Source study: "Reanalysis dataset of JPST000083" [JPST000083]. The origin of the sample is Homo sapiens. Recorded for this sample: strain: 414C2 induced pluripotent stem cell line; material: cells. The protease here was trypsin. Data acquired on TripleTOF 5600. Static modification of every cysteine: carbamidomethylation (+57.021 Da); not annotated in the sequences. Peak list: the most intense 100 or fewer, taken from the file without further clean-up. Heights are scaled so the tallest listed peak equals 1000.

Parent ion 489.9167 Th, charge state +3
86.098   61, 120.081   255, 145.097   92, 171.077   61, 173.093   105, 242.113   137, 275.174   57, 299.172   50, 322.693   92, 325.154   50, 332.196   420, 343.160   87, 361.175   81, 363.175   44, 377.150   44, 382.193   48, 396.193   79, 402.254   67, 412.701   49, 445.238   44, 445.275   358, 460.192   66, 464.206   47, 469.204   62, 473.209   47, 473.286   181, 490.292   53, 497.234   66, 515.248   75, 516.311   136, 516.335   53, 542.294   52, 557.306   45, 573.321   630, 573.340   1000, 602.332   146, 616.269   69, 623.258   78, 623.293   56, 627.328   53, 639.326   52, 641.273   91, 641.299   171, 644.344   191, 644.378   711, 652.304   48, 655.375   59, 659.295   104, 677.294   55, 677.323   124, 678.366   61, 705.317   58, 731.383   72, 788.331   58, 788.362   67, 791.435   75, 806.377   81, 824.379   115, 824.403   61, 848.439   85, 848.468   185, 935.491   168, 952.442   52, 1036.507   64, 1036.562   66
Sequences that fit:
1) ATSTATSGFAGAIGQK (confidence 0.99)
PTMs: none
Chemical formula: C62H102N18O23
Theoretical neutral mass: 1466.7365 Da
Precursor mass error: -5.6 ppm
Intensity explained: 59%
Bonds covered: 12 of 15
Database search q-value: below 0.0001
Organism: Homo sapiens
Order taken from the database: A1-T2, S3-T4, Q15-K16
What each peak is:
m/z 86.098: immonium L/I
m/z 120.081: immonium F
m/z 145.097: a2
m/z 173.093: b2
m/z 242.113: b3-18
m/z 275.174: y2
m/z 299.172: internal-IGQ
m/z 322.693: y7^2+
m/z 332.196: y3
m/z 343.160: b4-18
m/z 361.175: b4
m/z 445.275: y4
m/z 515.248: b6-18
m/z 516.311: y5
m/z 573.340: y6
m/z 639.326: y14-18^2+
m/z 644.378: y7
m/z 659.295: b8-18
m/z 677.323: b8
m/z 791.435: y8
m/z 806.377: b9-18
m/z 824.379: b9
m/z 848.468: y9
m/z 935.491: y10
m/z 952.442: b11
m/z 1036.562: y11